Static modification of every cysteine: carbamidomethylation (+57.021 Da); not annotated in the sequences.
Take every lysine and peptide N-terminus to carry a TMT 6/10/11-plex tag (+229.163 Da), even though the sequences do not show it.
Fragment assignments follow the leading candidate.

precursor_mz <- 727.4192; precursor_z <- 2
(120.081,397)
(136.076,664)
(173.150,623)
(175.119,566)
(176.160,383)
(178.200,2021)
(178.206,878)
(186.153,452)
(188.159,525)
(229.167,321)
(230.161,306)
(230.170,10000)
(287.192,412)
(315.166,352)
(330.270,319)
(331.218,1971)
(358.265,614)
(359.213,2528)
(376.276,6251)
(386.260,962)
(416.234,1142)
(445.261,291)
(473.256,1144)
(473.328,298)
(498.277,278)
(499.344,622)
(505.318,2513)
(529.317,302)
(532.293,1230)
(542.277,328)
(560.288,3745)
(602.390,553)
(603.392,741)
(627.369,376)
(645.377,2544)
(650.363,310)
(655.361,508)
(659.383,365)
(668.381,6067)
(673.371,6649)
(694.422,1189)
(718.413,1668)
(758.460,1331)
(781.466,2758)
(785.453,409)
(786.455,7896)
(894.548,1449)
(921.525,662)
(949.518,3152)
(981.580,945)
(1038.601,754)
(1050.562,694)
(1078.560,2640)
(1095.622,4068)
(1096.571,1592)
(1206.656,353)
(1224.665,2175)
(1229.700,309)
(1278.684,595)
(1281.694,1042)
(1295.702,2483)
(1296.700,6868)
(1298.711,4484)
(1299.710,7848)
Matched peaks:
Y immonium 136.076
cleaved tag 230.170
int(GGSL) 315.166
a1 331.218
y1-H2O 358.265
b1 359.213
y1 376.276
b2 416.234
a3 445.261
b3 473.256
y2 505.318
a4 532.293
b4-H2O 542.277
b4 560.288
a5 645.377
b5-H2O 655.361
y3 668.381
b5 673.371
precursor-H2O++ 718.413
a6 758.460
y4 781.466
b6 786.455
y5 894.548
a7 921.525
b7 949.518
y6 981.580
y7 1038.601
a8 1050.562
b8 1078.560
y8 1095.622
Plausible peptides:
#1 EGGSLIYEK	secure
Mods: only the fixed ones; Calculated mass: 1452.8230 Da; Precursor error: +0.6 ppm; Intensity explained: 65%; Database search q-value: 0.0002; Measured neutral mass: 1452.824 Da; Stretches of unproven order: none

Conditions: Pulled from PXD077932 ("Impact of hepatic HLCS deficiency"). In terms of species, the sample is from Mus musculus. The peptides come from proteins digested with trypsin. Spectra from Orbitrap Fusion Lumos, fragmentation method HCD.